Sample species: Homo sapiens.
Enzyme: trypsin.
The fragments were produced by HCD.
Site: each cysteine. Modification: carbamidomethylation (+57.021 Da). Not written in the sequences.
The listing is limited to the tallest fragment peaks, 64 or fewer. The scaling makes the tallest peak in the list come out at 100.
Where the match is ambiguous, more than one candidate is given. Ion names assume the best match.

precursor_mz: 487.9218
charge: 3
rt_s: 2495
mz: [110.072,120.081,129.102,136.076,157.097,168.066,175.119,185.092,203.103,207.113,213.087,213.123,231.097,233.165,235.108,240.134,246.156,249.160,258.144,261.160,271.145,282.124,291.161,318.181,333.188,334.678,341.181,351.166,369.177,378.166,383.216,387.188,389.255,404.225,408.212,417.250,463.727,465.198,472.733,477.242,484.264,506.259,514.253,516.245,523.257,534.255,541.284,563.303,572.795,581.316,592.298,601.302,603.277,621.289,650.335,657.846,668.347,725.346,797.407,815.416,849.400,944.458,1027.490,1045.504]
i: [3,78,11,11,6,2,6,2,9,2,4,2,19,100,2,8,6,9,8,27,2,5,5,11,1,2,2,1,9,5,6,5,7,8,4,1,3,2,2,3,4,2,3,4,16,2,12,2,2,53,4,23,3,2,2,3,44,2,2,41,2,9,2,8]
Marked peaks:
- 175.12: y1 +R
- 246.16: y2 +A
- 383.22: y3 +H
- 484.26: y4 +T
- 581.32: y5 +P
- 291.16: y5(2+)
- 668.35: y6 +S
- 334.68: y6(2+)
- 815.42: y7 +F
- 408.21: y7(2+)
- 944.46: y8 +Q(deam)
- 472.73: y8(2+)
- 1045.50: y9 +T
- 523.26: y9(2+)
- 572.80: y10(2+) +V
- 601.30: y11(2+) +G
- 657.85: y12(2+) +L
- 261.16: b2 +FL
- 318.18: b3 +G
- 417.25: b4 +V
- 563.30: y5-H2O
- 650.34: y6-H2O
- 797.41: y7-H2O
- 463.73: y8-H2O(2+)
- 1027.49: y9-H2O
- 514.25: y9-H2O(2+)
- 592.30: y11-H2O(2+)
- 233.17: a2
- 389.26: a4
- 129.10: int(GV-CO)
- 157.10: int(GV)
- 185.09: int(SP)
- 203.10: int(TQ(deam)-CO)
- 207.11: int(FS-CO)
- 213.09: int(TQ(deam)-H2O)
- 231.10: int(TQ(deam))
- 235.11: int(FS)
- 240.13: int(GVT-H2O)
- 258.14: int(GVT)
- 378.17: int(TQ(deam)F)
- 387.19: int(GVTQ(deam))
- 465.20: int(TQ(deam)FS)
- 110.07: imm. H
- 120.08: imm. F
Leading candidate: FLGVTQ(deam)FSPTHAR, 99%
Molecular formula: C67H100N18O19
Precursor mass error: +1.6 ppm
Share of listed intensity explained: 87%
Bond coverage: 12 of 12
Organism: Homo sapiens
Measured neutral mass: 1460.744 Da
Stretches of unproven order: none